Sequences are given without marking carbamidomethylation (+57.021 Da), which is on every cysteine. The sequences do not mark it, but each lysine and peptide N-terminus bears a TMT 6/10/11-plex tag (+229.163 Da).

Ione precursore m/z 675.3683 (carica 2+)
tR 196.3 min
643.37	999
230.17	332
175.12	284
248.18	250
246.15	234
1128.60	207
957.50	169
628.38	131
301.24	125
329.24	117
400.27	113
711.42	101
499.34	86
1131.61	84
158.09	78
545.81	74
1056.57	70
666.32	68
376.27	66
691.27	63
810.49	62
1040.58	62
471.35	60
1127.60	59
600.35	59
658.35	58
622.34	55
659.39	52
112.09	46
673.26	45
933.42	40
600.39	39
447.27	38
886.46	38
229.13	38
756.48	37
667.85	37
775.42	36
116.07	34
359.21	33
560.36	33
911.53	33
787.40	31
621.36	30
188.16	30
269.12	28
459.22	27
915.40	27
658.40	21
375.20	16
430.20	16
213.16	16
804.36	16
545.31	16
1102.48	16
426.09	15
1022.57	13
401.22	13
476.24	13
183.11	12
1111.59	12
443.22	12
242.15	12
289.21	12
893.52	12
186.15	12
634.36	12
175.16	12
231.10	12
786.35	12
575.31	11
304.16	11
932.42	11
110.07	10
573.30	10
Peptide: VAVEM(+15.99)VTEAR
Confidence: very high
Other possibilities: none found
Elemental formula: C54[13C]4H101N14[15N]O19S | Monoisotopic mass: 1348.7223 Da | Precursor error: -0.2 ppm | Intensity explained: 65% | Protein: Ion transport domain-containing protein (CHLRE_10g434600v5, A0A2K3DA34) | Protein positions: 1212-1221 | Neutral mass: 1348.722 Da
Peaks accounted for: {"Imm-R-NH3": 112.09, "y1-NH3": 158.09, "y1": 175.12, "y2-NH3": 229.13, "intact tag": 230.17, "y2": 246.15, "a1": 301.24, "b1": 329.24, "y3": 375.20, "b2": 400.27, "y4-NH3": 459.22, "a3": 471.35, "y4": 476.24, "b3": 499.34, "y5": 575.31, "a4": 600.39, "b4": 628.38, "parent-CH4SO++": 643.37, "y6-CH4SO": 658.35, "b5-CH4SO": 711.42, "b5": 775.42, "y7-CH4SO": 787.40, "b6-CH4SO": 810.49, "y8-CH4SO": 886.46, "b7-CH4SO": 911.53, "y9-CH4SO": 957.50, "b8-CH4SO": 1040.58}

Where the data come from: The sample material stems from Chlamydomonas reinhardtii. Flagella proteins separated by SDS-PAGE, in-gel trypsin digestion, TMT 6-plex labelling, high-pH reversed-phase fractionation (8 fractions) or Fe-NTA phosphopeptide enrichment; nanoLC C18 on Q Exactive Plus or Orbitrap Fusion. Sample details: method: TMT 6-plex, Q Exactive Plus. The protein sample was treated with trypsin for digestion. The fragments were produced by HCD.